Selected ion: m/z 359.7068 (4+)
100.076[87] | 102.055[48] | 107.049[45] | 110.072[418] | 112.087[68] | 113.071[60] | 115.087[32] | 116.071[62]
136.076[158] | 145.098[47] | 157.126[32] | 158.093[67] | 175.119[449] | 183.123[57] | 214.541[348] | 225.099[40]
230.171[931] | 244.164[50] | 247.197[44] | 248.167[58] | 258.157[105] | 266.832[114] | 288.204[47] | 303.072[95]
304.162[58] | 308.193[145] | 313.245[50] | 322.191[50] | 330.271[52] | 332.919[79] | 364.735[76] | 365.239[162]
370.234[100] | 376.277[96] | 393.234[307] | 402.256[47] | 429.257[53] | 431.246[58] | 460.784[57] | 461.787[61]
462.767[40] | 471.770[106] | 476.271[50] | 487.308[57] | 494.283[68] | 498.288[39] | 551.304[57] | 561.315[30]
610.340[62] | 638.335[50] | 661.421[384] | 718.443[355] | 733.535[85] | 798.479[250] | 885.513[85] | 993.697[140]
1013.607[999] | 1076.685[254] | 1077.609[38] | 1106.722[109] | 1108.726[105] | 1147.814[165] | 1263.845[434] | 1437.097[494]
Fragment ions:
- y1, 175.119
- y2, 304.162
- y3, 661.421
- y4, 798.479
- y4^3, 266.832
- y5, 885.513
- y6^2, 471.770
- b1, 393.234
- b2, 494.283
- b3, 551.304
- b4, 638.335
- y1-NH3, 158.093
- y6-H2O^2, 462.767
- b2-H2O, 476.271
- a1, 365.239
- a4, 610.340
- immonium E, 102.055
- immonium H, 110.072
- immonium R-NH3, 112.087
- immonium Y, 136.076
- whole tag, 230.171
Interpretation: [+229.1629]-YTGSHK[+229.1629]ER (near certain, 99%)
Modified residues: a TMT 6/10/11-plex tag on the N-terminus and a TMT 6/10/11-plex tag on K6; Elemental formula: C57[13C]8H104N16[15N]2O18; Mass error: -0.3 ppm; Intensity explained: 42%; Protein: Tubulin polymerization-promoting protein family member 3 (TPPP3, Q9BW30); Protein positions: 131-138; Protein's organism: Homo sapiens; Stretches of unproven order: none

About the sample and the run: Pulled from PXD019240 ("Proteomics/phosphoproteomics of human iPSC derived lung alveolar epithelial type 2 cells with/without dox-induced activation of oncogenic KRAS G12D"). Sample source (organism): Homo sapiens. The protease here was trypsin. Source instrument: Q Exactive HF-X. Processing: isotope clusters collapsed and converted to charge 1; other peaks left as measured.